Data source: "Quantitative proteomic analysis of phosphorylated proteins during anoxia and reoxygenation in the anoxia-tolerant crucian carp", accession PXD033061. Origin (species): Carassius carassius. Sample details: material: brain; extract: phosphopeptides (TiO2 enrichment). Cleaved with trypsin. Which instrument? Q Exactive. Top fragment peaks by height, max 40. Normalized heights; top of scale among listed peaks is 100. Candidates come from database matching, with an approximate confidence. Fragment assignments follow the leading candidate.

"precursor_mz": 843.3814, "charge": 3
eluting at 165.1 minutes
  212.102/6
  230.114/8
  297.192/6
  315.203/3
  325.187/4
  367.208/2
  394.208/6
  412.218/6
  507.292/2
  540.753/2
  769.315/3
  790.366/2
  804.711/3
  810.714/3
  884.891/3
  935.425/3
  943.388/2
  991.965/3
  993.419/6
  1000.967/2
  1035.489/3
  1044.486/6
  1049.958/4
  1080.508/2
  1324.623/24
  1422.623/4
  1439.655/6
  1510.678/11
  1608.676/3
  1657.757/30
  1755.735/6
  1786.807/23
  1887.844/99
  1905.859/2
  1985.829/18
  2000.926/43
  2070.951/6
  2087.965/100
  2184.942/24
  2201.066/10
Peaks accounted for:
- y13++, 769.315
- y14+ +A, 1608.676
- y15+ +F, 1755.735
- y17+ +TE, 1985.829
- y17++, 993.419
- y18++ +I, 1049.958
- b3+ +AGT, 230.114
- y10-H3PO4+, 1080.508
- y10-H3PO4++, 540.753
- y12-H3PO4+, 1324.623
- y13-H3PO4+, 1439.655
- y14-H3PO4+, 1510.678
- y15-H3PO4+, 1657.757
- y16-H3PO4+, 1786.807
- y17-H3PO4+, 1887.844
- y18-H3PO4+, 2000.926
- y18-H3PO4++, 1000.967
- y19-H3PO4+, 2087.965
- y19-H3PO4++, 1044.486
- y20-H3PO4+, 2201.066
- b3-H2O+, 212.102
- b4-H2O+, 325.187
- b5-H2O+, 412.218
Matches:
* AGTLSITEFADMLSGNMSGFRS[Phospho]R, low
* AGTLSITEFADMLSGNMS[Phospho]GFRSR, very low
* AGTLSITEFADMLS[Phospho]GNMSGFRSR, very low